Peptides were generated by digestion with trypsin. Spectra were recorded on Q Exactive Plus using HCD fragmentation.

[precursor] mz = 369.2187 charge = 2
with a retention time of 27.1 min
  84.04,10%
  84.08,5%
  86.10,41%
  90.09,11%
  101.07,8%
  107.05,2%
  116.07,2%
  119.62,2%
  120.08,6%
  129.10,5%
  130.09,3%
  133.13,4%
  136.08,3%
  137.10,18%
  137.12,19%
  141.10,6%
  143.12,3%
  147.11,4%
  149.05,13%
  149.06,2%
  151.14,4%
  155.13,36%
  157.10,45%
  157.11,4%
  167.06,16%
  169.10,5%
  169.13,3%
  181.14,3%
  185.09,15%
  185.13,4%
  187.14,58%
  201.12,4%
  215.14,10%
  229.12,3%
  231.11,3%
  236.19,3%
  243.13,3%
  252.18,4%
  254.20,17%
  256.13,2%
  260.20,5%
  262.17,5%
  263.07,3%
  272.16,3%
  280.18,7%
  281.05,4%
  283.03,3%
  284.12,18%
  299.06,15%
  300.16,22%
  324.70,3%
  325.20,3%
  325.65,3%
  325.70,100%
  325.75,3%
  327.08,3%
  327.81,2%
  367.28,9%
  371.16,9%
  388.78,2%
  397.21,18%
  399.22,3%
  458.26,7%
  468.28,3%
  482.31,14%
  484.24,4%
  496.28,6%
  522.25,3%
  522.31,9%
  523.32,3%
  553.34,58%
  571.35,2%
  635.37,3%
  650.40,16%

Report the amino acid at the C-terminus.
Lysine (K)

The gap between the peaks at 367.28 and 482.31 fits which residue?
Measured gap 115.03 versus residue mass 115.03: a match to aspartate (D).

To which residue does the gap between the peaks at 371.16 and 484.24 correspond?
Gap of 113.08 observed, consistent with residue mass 113.08 for leucine or isoleucine (L/I).

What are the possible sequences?
SPADIVK[+8.0142] (almost certain)

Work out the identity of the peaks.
[(155.13, "y1 +K[+8.0142]"), (254.20, "y2 +V"), (367.28, "y3 +I"), (482.31, "y4 +D"), (553.34, "y5 +A"), (650.40, "y6 +P"), (325.70, "y6(2+)"), (185.09, "b2 +SP"), (256.13, "b3 +A"), (371.16, "b4 +D"), (484.24, "b5 +I"), (137.12, "y1-H2O"), (236.19, "y2-H2O"), (157.10, "a2"), (141.10, "internal-PA-CO"), (169.10, "internal-PA"), (201.12, "internal-DI-CO"), (229.12, "internal-DI"), (284.12, "internal-PAD"), (300.16, "internal-ADI"), (397.21, "internal-PADI"), (399.22, "internal-ADIV"), (496.28, "internal-PADIV"), (86.10, "imm. L/I")]

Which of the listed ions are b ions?
b2, b3, b4 and b5.

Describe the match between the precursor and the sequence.
The error is +2.4 ppm relative to the theoretical m/z of 369.2178.

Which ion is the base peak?
The ion at m/z 325.70 is y6(2+), corresponding to the last 6 residues (PADIVK), charge 2+.